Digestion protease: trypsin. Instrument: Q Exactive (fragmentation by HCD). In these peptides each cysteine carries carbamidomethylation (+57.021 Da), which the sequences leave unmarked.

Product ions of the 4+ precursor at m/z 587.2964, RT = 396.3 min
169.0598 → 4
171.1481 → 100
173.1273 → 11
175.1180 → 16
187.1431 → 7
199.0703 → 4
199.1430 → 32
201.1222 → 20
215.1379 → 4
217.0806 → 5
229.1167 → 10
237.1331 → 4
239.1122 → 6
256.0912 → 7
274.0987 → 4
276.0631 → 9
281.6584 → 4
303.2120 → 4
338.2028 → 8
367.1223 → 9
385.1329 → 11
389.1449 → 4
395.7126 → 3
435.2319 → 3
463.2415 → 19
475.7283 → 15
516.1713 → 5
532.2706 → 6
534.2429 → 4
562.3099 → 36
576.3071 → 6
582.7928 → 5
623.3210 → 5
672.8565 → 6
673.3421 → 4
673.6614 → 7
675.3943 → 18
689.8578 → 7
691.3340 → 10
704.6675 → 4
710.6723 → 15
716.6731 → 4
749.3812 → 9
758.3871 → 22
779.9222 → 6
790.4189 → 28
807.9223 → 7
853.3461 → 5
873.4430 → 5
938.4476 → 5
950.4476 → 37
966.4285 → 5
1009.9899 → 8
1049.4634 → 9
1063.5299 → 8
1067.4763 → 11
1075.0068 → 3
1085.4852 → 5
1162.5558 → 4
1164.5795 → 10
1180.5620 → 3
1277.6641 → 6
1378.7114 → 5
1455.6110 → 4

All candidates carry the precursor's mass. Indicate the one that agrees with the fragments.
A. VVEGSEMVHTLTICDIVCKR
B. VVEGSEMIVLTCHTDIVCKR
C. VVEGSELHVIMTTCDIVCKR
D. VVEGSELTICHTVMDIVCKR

A

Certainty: 0.99
Peak identities: 175.1180 = y_1, 303.2120 = y_2, 463.2415 = y_3, 562.3099 = y_4, 281.6584 = y_4^2, 675.3943 = y_5, 338.2028 = y_5^2, 790.4189 = y_6, 395.7126 = y_6^2, 950.4476 = y_7, 475.7283 = y_7^2, 1063.5299 = y_8, 532.2706 = y_8^2, 1164.5795 = y_9, 582.7928 = y_9^2, 1277.6641 = y_10, 1378.7114 = y_11, 689.8578 = y_11^2, 758.3871 = y_12^2, 807.9223 = y_13^2, 873.4430 = y_14^2, 1009.9899 = y_17^2, 673.6614 = y_17^3, 716.6731 = y_18^3, 199.1430 = b_2, 749.3812 = y_12-H2O^2, 171.1481 = a_2, 187.1431 = int(TL-CO), 199.0703 = int(SE-H2O), 201.1222 = int(VE-CO), 215.1379 = int(TL), 217.0806 = int(SE), 229.1167 = int(VE), 237.1331 = int(VH), 239.1122 = int(HT), 276.0631 = int(CD), 389.1449 = int(ICD)